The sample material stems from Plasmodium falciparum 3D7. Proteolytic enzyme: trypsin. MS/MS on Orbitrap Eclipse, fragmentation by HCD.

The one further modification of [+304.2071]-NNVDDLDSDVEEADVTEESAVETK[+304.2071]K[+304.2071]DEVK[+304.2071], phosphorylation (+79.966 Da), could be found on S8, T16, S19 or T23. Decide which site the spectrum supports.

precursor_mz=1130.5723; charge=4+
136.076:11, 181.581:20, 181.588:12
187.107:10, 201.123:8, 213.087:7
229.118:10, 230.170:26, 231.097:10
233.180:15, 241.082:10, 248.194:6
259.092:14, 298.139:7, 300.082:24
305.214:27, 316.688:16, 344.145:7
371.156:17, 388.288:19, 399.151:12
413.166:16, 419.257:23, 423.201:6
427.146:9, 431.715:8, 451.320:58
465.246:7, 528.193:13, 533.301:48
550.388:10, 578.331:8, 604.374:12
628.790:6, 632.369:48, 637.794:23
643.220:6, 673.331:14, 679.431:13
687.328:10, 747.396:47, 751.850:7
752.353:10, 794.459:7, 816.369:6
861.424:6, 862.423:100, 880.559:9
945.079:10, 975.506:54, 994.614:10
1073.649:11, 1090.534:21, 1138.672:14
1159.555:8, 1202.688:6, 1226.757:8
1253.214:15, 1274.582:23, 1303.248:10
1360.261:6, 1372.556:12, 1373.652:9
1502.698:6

The ions y14²⁺ at 1253.214, y16²⁺ at 1360.261 and b9 at 1372.556 fit S8 and not T16. S8 fits y11²⁺ at 1073.649, y14²⁺ at 1253.214 and b9 at 1372.556; the alternative, S19, fails to. There is a fit between y11²⁺ at 1073.649, y14²⁺ at 1253.214 and b9 at 1372.556 and S8, and none between y11²⁺ at 1073.649, y14²⁺ at 1253.214 and b9 at 1372.556 and T23. Position of the modification: S8. Written out: [+304.2071]-NNVDDLDS[+79.9663]DVEEADVTEESAVETK[+304.2071]K[+304.2071]DEVK[+304.2071].

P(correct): 0.99
Peak assignments:
201.12,internal-VT
213.09,internal-TE-H2O
229.12,internal-DL
231.10,internal-TE
241.08,internal-EE-H2O
259.09,internal-EE
305.21,cleaved tag
344.15,internal-DDL
419.26,b1
451.32,y1
533.30,b2
550.39,y2
604.37,a3
632.37,b3
679.43,y3
747.40,b4
794.46,y4
862.42,b5
880.56,y7²⁺
945.08,y8²⁺
975.51,b6
994.61,y9²⁺
1073.65,y11²⁺
1090.53,b7
1159.56,b8-H3PO4
1202.69,y13²⁺
1226.76,y5
1253.21,y14²⁺
1274.58,b9-H3PO4
1360.26,y16²⁺
1372.56,b9
1373.65,b10-H3PO4
1502.70,b11-H3PO4